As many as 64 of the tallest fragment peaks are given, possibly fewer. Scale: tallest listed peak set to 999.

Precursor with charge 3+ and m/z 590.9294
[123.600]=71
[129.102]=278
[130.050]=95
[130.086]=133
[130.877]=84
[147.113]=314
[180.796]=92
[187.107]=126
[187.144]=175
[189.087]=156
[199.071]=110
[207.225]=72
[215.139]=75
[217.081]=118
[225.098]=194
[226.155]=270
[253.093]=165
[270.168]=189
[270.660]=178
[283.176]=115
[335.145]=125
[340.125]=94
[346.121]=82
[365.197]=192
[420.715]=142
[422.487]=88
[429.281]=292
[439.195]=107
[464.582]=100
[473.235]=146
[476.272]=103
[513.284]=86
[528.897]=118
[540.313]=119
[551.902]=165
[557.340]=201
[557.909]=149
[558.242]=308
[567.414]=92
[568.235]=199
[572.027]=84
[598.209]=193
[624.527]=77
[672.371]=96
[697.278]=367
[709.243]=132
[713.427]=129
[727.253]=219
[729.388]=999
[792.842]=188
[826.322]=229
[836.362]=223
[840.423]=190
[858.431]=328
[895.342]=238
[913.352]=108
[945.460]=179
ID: VSHDEEESEGDQGPKK
Probability: 0.99
Modified residues: none
Formula: C71H111N21O32
Explained intensity: 71%
Bond coverage: 12 of 15
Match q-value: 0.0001
Source protein: DEK-C domain-containing protein (AXG93_2958s1190, A0A176VFR9)
Organism: Marchantia polymorpha
Fragment ions:
[123.600]=71 unknown
[129.102]=278 y1-H2O
[130.050]=95 unknown
[130.086]=133 y1-NH3
[130.877]=84 unknown
[147.113]=314 y1
[180.796]=92 unknown
[187.107]=126 b2
[187.144]=175 unknown
[189.087]=156 int. ES-CO
[199.071]=110 int. ES-H2O
[207.225]=72 unknown
[215.139]=75 unknown
[217.081]=118 int. ES
[225.098]=194 int. SH
[226.155]=270 int. PK
[253.093]=165 int. HD
[270.168]=189 unknown
[270.660]=178 y5-NH3++
[283.176]=115 int. GPK
[335.145]=125 unknown
[340.125]=94 int. SHD
[346.121]=82 unknown
[365.197]=192 y7++
[420.715]=142 y8-H2O++
[422.487]=88 unknown
[429.281]=292 y4
[439.195]=107 b4
[464.582]=100 unknown
[473.235]=146 y9++
[476.272]=103 unknown
[513.284]=86 unknown
[528.897]=118 y14+++
[540.313]=119 y5-NH3
[551.902]=165 unknown
[557.340]=201 y5
[557.909]=149 y15+++
[558.242]=308 unknown
[567.414]=92 unknown
[568.235]=199 b5
[572.027]=84 unknown
[598.209]=193 unknown
[624.527]=77 unknown
[672.371]=96 y6
[697.278]=367 b6
[709.243]=132 unknown
[713.427]=129 unknown
[727.253]=219 unknown
[729.388]=999 y7
[792.842]=188 y14++
[826.322]=229 b7
[836.362]=223 y15++
[840.423]=190 y8-H2O
[858.431]=328 y8
[895.342]=238 b8-H2O
[913.352]=108 b8
[945.460]=179 y9

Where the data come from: The sample originates from Marchantia polymorpha. Proteins were digested with trypsin. Spectra were acquired by HCD fragmentation; the instrument was Orbitrap Exploris 480.